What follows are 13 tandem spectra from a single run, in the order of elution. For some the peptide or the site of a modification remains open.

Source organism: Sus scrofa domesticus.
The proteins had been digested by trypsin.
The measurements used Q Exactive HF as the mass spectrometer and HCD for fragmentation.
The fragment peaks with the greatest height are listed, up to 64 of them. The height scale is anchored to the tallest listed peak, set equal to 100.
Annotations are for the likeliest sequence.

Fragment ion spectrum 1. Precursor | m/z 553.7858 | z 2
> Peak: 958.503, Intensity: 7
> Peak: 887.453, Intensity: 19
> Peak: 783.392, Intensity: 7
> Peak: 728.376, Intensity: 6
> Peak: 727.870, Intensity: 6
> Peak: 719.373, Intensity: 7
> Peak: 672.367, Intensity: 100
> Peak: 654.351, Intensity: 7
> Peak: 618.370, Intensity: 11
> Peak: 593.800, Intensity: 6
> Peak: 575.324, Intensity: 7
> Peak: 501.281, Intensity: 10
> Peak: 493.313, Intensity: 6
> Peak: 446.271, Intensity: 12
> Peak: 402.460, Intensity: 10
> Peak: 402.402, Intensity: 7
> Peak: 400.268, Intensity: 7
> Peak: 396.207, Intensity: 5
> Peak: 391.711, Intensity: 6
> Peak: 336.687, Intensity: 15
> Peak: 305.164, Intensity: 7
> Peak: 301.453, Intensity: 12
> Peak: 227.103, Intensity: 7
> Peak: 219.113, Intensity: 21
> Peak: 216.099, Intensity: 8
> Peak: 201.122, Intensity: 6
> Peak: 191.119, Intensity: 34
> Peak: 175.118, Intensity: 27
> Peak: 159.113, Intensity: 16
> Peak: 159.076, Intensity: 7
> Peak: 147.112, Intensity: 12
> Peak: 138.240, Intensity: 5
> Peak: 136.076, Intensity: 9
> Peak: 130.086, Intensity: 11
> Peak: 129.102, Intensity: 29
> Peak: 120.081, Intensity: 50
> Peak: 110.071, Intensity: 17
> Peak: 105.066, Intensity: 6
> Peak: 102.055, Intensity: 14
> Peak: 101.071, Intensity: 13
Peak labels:
mz,ion
101.071,immonium Q
102.055,immonium E
120.081,immonium F
159.076,int(AS)
175.118,y1
191.119,a2
201.122,int(SL)
216.099,int(SQ)
219.113,b2
227.103,int(PE)
336.687,y6 2+
391.711,y7-H2O 2+
446.271,y4
575.324,y5
654.351,y6-H2O
672.367,y6
783.392,y7-NH3
887.453,y8
958.503,y9
First choice: FASQPEASLR via the M+1 peak, probability 0.99

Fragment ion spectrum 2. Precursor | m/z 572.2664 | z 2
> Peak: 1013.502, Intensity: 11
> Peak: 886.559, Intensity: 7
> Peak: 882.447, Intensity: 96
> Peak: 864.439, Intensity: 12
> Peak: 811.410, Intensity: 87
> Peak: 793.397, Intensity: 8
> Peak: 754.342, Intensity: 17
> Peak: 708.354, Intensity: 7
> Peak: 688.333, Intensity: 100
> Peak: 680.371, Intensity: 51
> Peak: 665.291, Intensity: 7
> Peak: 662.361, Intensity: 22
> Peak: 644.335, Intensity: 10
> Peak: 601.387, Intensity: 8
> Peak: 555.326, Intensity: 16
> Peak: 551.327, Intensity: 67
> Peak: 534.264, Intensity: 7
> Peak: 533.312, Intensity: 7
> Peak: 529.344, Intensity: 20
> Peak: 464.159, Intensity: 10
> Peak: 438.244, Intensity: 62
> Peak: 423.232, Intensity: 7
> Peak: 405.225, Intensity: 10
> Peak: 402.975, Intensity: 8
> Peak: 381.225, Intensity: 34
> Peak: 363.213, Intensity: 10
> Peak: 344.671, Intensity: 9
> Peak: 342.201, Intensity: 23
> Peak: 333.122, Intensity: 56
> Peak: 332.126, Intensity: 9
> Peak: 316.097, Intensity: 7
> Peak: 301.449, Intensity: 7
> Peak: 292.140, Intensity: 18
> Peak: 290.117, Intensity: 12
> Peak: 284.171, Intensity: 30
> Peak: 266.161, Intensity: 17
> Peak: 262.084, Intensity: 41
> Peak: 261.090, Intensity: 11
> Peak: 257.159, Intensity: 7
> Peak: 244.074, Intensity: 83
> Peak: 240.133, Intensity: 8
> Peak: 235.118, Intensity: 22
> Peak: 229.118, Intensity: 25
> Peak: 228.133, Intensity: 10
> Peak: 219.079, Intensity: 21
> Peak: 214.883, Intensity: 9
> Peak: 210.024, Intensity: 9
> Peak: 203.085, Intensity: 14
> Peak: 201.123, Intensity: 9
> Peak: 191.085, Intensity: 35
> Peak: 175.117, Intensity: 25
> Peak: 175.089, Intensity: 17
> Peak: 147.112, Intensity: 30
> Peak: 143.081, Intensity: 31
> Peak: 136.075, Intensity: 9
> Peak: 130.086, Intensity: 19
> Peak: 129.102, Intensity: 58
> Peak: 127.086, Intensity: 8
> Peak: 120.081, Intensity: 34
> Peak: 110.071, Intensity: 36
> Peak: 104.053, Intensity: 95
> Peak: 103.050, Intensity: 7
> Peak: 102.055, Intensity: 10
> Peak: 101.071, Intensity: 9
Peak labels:
mz,ion
102.055,immonium E
103.050,a1
104.053,immonium M
110.071,immonium H
129.102,y1-H2O
130.086,y1-NH3
147.112,y1
175.089,int(MA-CO)
203.085,int(MA)
235.118,int(PH)
244.074,b2-H2O
261.090,int(ME)
262.084,b2
266.161,y2-H2O
284.171,y2
292.140,int(GPH)
332.126,int(AME)
333.122,b3
363.213,y3-H2O
381.225,y3
405.225,int(LGPH)
438.244,y4
464.159,b4
551.327,y5
662.361,y6-H2O
680.371,y6
793.397,y7-H2O
811.410,y7
864.439,y8-H2O
882.447,y8
First choice: (carb)-SMAMELGPHK, probability 0.90

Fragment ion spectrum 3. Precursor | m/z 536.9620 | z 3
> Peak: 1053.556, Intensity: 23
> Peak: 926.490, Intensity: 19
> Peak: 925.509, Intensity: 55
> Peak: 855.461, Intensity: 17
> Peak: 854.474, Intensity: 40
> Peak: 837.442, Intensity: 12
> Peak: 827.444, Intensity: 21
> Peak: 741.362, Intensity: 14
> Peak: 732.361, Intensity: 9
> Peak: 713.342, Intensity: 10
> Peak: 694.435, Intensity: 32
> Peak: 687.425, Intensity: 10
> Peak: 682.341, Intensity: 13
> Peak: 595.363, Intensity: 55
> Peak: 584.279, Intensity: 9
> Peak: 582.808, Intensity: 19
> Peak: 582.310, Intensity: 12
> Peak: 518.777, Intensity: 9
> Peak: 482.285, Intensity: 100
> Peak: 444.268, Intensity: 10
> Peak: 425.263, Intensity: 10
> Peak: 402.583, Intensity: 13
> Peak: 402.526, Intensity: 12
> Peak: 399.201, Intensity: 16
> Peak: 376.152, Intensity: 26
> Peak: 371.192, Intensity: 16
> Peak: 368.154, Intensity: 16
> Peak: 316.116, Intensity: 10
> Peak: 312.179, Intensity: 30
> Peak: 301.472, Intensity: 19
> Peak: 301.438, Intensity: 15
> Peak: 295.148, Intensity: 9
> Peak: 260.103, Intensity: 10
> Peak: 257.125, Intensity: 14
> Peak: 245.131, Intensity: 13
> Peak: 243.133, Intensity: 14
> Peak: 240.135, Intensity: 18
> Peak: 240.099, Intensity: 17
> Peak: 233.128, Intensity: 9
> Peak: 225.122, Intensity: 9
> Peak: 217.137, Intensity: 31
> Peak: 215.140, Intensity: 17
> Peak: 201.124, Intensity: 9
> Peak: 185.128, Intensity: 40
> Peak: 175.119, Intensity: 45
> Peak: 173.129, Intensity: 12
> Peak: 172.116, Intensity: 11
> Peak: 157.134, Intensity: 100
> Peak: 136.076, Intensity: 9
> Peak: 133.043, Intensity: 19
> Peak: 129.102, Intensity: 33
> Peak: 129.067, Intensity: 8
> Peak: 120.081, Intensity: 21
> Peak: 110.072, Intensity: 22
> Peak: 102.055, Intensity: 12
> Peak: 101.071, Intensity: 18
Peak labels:
mz,ion
101.071,immonium Q
102.055,immonium E
110.072,immonium H
133.043,immonium C(cam)
157.134,a2
175.119,y1
185.128,b2
215.140,int(LE-CO)
225.122,int(LE-H2O)
233.128,y4-NH3 2+
243.133,int(LE)
257.125,int(QQ)
295.148,y2-NH3
312.179,y2
371.192,int(LEQ)
425.263,y3
482.285,y4
518.777,y9-NH3 2+
582.808,y10-NH3 2+
595.363,y5
694.435,y6
837.442,y7-NH3
854.474,y7
925.509,y8
1053.556,y9
First choice: ALLEQQAC(cam)VLGLHR via the M+1 peak, probability 0.99

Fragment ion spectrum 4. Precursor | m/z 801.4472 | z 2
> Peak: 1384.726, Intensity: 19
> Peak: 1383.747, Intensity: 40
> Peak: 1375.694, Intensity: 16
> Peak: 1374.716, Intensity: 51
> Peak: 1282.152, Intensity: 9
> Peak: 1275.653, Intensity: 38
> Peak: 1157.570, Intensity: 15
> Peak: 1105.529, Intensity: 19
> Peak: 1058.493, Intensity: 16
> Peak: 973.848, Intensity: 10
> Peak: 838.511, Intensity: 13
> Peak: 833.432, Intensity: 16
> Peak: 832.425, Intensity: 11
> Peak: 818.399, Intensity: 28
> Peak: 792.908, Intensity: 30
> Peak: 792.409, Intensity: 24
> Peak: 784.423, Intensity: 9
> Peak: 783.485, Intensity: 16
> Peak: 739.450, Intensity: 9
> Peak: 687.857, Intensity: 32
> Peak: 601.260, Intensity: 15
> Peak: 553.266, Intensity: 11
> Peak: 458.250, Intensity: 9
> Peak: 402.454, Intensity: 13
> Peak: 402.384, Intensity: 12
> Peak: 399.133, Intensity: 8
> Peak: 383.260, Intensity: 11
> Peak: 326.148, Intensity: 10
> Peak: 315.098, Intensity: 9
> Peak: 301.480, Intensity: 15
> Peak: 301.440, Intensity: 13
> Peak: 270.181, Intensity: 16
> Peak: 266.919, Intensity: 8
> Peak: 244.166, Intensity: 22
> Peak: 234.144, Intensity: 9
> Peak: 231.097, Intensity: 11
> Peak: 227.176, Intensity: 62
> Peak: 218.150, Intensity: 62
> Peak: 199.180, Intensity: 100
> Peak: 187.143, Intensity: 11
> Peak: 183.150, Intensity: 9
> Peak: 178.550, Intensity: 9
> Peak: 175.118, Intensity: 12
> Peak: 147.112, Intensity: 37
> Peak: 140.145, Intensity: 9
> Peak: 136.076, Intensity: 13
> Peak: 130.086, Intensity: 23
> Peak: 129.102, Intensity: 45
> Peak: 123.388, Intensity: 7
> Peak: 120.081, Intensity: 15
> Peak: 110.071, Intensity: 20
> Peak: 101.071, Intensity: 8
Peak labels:
mz,ion
129.102,y1-H2O
130.086,y1-NH3
136.076,immonium Y
147.112,y1
199.180,a2
218.150,y2
227.176,b2
270.181,int(IVG)
383.260,b4
458.250,int(GLMR)
553.266,y5
601.260,int(PPAYGD)
687.857,y13 2+
783.485,b7
818.399,y8
1105.529,y10
1275.653,y12
1374.716,y13
1383.747,b13
First choice: LIVGLMRPPAYGDAK via the M+1 peak, probability 0.99

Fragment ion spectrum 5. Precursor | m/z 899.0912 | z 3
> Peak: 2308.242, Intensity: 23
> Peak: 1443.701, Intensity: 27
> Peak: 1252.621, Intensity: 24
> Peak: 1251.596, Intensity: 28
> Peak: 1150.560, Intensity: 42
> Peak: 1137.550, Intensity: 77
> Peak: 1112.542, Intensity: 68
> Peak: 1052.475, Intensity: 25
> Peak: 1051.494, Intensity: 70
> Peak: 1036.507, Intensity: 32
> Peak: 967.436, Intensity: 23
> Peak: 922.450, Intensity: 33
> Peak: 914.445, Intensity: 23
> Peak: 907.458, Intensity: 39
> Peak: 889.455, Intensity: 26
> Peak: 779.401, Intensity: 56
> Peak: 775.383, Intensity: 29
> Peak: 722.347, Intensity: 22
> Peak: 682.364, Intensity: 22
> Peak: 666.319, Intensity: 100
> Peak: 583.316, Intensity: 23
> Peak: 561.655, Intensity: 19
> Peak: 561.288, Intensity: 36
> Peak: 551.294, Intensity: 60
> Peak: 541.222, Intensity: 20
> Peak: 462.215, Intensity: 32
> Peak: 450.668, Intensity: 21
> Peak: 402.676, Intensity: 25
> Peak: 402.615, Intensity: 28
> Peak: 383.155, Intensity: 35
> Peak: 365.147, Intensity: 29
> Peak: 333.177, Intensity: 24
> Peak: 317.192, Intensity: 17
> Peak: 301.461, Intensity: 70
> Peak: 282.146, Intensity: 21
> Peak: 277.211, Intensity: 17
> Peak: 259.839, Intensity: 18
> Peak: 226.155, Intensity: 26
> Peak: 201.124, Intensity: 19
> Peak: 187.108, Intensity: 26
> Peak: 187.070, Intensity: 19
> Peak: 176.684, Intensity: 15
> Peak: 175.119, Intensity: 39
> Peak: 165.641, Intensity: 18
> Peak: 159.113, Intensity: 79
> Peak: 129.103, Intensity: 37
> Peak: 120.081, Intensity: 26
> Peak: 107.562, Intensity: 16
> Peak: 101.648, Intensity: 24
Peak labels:
mz,ion
120.081,immonium F
175.119,y1
317.192,y3
383.155,b4-H2O
551.294,y5
666.319,y6
779.401,y7
889.455,y8-H2O
907.458,y8
1036.507,y9
1137.550,y10
First choice: EPSSMTENPKEDIVTEQIDFSAAR via the M+1 peak, probability 0.90

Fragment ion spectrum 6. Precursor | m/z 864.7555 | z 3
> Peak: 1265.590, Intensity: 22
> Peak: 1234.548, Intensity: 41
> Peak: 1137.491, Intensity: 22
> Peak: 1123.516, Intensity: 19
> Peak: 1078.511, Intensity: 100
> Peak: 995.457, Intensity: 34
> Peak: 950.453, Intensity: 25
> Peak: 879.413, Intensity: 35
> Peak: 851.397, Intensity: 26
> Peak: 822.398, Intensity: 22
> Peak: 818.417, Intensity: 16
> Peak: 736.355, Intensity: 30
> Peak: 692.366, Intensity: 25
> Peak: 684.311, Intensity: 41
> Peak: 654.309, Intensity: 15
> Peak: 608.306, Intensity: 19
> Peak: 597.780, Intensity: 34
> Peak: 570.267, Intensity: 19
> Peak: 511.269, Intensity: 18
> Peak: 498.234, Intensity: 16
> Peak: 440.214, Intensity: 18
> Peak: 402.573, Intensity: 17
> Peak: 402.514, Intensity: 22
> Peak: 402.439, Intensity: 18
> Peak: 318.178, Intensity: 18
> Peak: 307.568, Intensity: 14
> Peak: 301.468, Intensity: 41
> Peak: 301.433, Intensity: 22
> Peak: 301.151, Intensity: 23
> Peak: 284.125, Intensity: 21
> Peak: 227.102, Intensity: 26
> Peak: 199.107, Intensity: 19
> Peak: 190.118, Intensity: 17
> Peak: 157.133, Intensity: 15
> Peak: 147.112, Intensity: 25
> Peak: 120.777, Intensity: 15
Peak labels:
mz,ion
147.112,y1
440.214,y8 2+
654.309,y5
822.398,y7
879.413,y8
1137.491,y10
1234.548,y11
First choice: LLGADSATVLSAQEPEEGPASQEYK via the M+2 peak, probability 0.90

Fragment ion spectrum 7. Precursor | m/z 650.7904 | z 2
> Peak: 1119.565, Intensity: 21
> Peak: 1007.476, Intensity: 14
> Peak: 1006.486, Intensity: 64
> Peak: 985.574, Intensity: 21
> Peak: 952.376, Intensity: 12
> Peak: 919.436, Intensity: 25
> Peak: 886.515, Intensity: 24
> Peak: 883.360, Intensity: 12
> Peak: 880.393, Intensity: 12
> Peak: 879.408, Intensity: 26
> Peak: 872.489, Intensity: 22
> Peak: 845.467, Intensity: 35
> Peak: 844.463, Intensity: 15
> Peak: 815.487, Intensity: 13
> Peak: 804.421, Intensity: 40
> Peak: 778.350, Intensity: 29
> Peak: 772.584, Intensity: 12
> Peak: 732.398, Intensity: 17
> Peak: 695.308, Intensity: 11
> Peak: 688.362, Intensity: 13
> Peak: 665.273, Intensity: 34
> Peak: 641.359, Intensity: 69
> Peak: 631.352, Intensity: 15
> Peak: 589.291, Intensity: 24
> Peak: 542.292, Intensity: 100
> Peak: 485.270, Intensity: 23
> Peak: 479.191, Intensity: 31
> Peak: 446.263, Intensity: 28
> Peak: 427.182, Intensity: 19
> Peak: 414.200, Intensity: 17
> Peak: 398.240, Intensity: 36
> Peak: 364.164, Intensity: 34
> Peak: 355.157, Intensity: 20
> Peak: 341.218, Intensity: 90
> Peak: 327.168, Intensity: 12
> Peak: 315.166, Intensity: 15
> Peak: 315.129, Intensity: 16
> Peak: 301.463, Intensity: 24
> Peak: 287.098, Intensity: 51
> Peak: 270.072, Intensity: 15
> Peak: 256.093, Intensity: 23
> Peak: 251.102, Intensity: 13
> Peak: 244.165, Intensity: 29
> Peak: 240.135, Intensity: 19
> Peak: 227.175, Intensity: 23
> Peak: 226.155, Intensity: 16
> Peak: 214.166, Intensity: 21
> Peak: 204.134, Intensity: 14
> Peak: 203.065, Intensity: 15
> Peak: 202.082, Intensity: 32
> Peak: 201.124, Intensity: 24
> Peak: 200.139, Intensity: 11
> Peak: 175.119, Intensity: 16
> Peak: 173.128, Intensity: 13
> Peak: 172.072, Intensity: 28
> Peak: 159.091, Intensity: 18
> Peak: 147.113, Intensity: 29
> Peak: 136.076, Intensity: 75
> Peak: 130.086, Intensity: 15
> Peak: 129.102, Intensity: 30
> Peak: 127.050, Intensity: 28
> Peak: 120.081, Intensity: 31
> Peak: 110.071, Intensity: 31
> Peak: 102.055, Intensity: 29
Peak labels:
mz,ion
102.055,immonium E
120.081,immonium F
127.050,b2-H2O
129.102,y1-H2O
130.086,y1-NH3
147.113,y1
159.091,immonium W
204.134,y2
256.093,b3-H2O
364.164,y3
479.191,y4
665.273,y5
778.350,y6
879.408,y7
First choice: GSEFTLWDC(cam)GK via the M+1 peak, probability 0.99

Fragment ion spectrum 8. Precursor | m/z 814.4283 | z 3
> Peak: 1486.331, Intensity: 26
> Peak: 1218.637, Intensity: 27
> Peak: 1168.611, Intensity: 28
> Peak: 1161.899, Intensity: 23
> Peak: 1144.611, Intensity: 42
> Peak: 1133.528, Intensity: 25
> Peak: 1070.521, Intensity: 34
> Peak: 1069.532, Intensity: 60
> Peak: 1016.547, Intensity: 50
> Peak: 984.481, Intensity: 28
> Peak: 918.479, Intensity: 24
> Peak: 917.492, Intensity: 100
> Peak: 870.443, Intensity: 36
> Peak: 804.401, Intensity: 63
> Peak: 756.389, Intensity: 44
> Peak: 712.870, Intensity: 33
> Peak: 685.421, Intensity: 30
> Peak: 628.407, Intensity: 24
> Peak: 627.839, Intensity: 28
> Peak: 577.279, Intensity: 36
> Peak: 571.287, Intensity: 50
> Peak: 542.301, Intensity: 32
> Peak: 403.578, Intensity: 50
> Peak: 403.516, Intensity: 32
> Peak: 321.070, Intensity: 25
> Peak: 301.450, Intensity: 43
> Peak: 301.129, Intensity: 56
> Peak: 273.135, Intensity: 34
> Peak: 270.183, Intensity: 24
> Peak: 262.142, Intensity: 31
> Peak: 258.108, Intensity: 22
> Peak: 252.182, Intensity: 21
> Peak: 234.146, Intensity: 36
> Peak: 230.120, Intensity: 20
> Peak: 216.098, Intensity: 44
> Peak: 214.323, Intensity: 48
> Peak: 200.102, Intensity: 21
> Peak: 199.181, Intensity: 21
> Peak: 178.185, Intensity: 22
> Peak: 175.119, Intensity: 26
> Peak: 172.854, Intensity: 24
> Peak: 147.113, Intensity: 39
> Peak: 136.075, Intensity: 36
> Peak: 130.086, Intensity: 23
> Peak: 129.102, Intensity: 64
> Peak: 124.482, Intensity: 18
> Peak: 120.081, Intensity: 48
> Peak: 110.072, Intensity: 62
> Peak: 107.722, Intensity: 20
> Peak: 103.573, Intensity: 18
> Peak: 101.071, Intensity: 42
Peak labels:
mz,ion
101.071,immonium Q
120.081,b2-NH3 2+
175.119,y1
542.301,b5
577.279,y4
627.839,y10-H2O 2+
712.870,b14 2+
756.389,b7
804.401,y6
870.443,b9
917.492,y7
1016.547,y8
1069.532,b11
1144.611,y9
1168.611,b12
First choice: RVASQVDGGAQVQQVLNIEC(cam)LR via the M+1 peak, probability 0.99

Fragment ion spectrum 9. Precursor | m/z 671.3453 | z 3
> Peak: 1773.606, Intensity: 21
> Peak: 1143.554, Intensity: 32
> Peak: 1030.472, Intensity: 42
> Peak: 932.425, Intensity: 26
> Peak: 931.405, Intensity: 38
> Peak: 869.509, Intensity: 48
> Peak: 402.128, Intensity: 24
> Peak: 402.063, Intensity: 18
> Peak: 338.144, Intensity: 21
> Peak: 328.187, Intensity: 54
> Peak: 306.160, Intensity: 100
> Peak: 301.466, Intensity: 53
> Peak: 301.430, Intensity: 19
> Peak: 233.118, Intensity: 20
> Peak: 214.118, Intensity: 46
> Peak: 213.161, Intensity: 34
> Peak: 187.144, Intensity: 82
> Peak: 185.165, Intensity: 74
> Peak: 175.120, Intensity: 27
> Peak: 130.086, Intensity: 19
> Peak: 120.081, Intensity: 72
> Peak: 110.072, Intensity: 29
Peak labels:
mz,ion
110.072,immonium H
175.120,y1
185.165,a2
213.161,b2
306.160,y2
328.187,b3
931.405,y7
1030.472,y8
1143.554,y9
First choice: VLDAPGGGSLLVMEHLDMR via the M+2 peak, probability 0.90

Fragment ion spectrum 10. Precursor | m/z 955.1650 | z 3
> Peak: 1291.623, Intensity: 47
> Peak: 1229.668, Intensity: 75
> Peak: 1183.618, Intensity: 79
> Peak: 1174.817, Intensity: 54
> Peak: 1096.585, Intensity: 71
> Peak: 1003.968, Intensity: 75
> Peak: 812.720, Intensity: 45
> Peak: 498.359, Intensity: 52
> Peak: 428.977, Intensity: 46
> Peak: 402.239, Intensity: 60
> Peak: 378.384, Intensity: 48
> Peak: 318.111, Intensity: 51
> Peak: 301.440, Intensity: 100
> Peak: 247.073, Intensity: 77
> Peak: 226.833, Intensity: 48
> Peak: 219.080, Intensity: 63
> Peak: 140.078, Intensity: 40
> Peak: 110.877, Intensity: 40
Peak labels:
mz,ion
219.080,a2
247.073,b2
318.111,b3
1096.585,y10
1183.618,y11
1229.668,y24 2+
First choice: DMASPPGIEVALGKDVVSPPETEVTPVK via the M+1 peak, probability 0.60

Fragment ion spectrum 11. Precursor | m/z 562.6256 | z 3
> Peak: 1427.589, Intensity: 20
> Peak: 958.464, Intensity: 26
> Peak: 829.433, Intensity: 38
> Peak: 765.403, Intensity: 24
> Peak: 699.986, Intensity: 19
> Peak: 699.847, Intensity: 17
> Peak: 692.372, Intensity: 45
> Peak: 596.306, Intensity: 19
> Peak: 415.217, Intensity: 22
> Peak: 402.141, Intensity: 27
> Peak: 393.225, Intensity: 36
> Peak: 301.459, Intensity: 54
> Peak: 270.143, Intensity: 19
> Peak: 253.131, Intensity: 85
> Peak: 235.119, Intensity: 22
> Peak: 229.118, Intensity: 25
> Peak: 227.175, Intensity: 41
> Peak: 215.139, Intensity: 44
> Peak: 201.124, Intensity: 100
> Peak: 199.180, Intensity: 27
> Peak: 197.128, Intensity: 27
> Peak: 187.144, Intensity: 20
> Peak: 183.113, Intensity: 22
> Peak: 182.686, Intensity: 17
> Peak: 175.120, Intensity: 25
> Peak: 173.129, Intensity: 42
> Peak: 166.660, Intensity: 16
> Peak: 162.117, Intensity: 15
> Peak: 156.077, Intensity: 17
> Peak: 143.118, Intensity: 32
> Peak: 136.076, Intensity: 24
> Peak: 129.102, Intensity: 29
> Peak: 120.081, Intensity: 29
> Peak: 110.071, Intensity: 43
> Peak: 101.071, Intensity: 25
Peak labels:
mz,ion
101.071,immonium Q
110.071,immonium H
120.081,immonium F
175.120,y1
201.124,a2
229.118,b2
393.225,y3
415.217,y7 2+
692.372,y6
829.433,y7
958.464,y8
First choice: DLQGLTVEHAIDAFR via the M+1 peak, probability 0.90

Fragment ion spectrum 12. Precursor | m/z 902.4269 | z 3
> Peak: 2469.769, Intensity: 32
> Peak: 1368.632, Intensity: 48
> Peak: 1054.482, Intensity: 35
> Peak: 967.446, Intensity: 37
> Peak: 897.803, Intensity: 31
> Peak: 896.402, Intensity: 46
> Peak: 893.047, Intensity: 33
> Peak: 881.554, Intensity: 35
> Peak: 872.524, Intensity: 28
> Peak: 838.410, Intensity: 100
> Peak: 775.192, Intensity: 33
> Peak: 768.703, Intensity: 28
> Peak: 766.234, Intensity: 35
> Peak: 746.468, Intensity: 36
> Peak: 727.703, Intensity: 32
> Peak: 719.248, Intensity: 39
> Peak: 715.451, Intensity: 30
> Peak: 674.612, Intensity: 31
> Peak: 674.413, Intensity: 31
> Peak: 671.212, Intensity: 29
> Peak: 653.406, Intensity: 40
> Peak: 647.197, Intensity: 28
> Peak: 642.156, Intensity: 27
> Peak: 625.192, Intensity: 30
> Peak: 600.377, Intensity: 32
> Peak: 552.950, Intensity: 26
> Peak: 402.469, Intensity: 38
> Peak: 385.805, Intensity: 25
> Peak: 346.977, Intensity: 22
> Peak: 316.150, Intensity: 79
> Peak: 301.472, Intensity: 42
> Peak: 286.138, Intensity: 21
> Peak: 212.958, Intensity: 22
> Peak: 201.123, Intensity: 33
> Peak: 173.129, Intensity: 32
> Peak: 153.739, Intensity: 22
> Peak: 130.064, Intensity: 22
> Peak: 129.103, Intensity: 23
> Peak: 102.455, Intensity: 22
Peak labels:
mz,ion
173.129,a2
201.123,b2
316.150,b3
896.402,y6
967.446,y7
1054.482,y8
1368.632,y11
First choice: SLDIFTVGSSGDGVVTNSAWEMFQR via the M+2 peak, probability 0.90

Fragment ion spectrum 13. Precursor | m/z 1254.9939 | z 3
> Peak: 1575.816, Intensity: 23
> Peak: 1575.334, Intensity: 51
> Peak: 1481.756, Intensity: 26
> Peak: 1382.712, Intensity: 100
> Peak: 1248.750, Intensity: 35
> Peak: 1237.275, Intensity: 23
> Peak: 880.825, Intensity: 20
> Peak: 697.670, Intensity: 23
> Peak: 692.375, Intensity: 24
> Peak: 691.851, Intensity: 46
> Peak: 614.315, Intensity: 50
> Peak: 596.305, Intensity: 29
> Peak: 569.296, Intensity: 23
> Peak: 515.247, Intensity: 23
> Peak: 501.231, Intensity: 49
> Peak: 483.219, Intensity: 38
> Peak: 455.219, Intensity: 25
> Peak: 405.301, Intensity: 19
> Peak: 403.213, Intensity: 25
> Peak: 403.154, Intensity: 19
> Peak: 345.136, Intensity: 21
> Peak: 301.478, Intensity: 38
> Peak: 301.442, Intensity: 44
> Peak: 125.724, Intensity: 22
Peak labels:
mz,ion
483.219,b6-H2O
501.231,b6
596.305,b7-H2O
614.315,b7
691.851,y12 2+
1382.712,y12
1481.756,y13
1575.334,y29 2+
First choice: VGSAADIPINISETDLSLLTATVVPPSGREEPC(cam)LLK, probability 0.30 / SPWLVGNELTVADVVLWSALRQTGAC(cam)GAAVPASVHK via the M+3 peak, probability 0.10